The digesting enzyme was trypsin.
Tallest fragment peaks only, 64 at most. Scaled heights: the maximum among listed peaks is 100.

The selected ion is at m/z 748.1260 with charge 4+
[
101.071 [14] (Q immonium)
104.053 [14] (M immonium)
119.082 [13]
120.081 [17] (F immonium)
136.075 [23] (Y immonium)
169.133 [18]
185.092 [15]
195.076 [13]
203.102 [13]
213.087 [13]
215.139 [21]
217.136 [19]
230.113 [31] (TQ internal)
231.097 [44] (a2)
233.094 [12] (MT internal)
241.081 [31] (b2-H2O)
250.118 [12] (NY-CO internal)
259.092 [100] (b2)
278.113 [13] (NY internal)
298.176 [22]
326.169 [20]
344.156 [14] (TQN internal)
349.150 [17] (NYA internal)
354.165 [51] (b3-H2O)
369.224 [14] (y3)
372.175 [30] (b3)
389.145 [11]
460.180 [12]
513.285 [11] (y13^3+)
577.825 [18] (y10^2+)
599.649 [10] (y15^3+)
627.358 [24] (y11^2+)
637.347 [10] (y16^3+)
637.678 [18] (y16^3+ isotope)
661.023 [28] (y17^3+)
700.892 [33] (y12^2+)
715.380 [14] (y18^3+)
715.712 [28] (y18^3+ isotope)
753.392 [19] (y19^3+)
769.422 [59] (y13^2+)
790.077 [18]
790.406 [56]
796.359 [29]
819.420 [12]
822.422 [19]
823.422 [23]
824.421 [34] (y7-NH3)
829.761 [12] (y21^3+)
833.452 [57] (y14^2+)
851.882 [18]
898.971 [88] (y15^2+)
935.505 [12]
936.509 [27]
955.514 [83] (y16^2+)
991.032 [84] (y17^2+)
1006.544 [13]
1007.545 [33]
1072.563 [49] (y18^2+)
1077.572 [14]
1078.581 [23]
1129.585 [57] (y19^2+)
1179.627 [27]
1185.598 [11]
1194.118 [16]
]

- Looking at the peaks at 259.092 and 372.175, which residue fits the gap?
  Gap of 113.083 observed, consistent with residue mass 113.084 for leucine or isoleucine (L/I).

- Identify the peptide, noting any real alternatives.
  EEIMTQNYALMQHFVLVTQGMRPPR - 99%

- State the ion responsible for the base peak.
  The peak at m/z 259.092 is the ion b2, which here means the first 2 residues (EE), charge 1+.